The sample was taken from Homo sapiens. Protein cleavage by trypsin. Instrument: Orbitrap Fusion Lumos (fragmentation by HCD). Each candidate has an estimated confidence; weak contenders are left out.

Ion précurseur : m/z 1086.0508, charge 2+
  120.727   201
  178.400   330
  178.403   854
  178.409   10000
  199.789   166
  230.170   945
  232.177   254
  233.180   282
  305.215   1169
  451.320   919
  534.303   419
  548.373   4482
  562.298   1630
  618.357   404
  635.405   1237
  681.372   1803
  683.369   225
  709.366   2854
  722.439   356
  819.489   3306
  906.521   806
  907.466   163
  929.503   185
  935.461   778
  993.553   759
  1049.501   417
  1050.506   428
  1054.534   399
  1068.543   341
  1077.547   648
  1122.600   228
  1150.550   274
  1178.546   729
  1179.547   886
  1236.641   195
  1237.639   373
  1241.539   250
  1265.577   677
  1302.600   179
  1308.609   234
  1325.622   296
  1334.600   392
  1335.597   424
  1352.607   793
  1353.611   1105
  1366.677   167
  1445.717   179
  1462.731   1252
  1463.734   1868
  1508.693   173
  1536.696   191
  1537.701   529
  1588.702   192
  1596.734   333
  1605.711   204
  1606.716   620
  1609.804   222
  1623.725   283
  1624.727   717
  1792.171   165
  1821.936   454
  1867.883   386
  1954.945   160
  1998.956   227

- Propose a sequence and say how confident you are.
  1. [TMTpro]-PC[Carbamidomethyl]FPENESSPSSPK[TMTpro] (99%)

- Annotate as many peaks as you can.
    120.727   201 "none"
  178.400   330 "none"
  178.403   854 "none"
  178.409   10000 "none"
  199.789   166 "none"
  230.170   945 "none"
  232.177   254 "none"
  233.180   282 "none"
  305.215   1169 "cleaved tag"
  451.320   919 "y1"
  534.303   419 "a2"
  548.373   4482 "y2"
  562.298   1630 "b2"
  618.357   404 "none"
  635.405   1237 "y3"
  681.372   1803 "a3"
  683.369   225 "none"
  709.366   2854 "b3"
  722.439   356 "y4"
  819.489   3306 "y5"
  906.521   806 "y6"
  907.466   163 "a5"
  929.503   185 "none"
  935.461   778 "b5"
  993.553   759 "y7"
  1049.501   417 "b6"
  1050.506   428 "b6 13C"
  1054.534   399 "none"
  1068.543   341 "none"
  1077.547   648 "none"
  1122.600   228 "y8"
  1150.550   274 "a7"
  1178.546   729 "b7"
  1179.547   886 "b7 13C"
  1236.641   195 "y9"
  1237.639   373 "none"
  1241.539   250 "none"
  1265.577   677 "b8"
  1302.600   179 "none"
  1308.609   234 "none"
  1325.622   296 "none"
  1334.600   392 "b9-H2O"
  1335.597   424 "b9-H2O 13C"
  1352.607   793 "b9"
  1353.611   1105 "b9 13C"
  1366.677   167 "none"
  1445.717   179 "y11-NH3"
  1462.731   1252 "y11"
  1463.734   1868 "y11 13C"
  1508.693   173 "a11"
  1536.696   191 "b11"
  1537.701   529 "none"
  1588.702   192 "none"
  1596.734   333 "none"
  1605.711   204 "b12-H2O"
  1606.716   620 "none"
  1609.804   222 "y12"
  1623.725   283 "b12"
  1624.727   717 "none"
  1792.171   165 "none"
  1821.936   454 "none"
  1867.883   386 "none"
  1954.945   160 "none"
  1998.956   227 "none"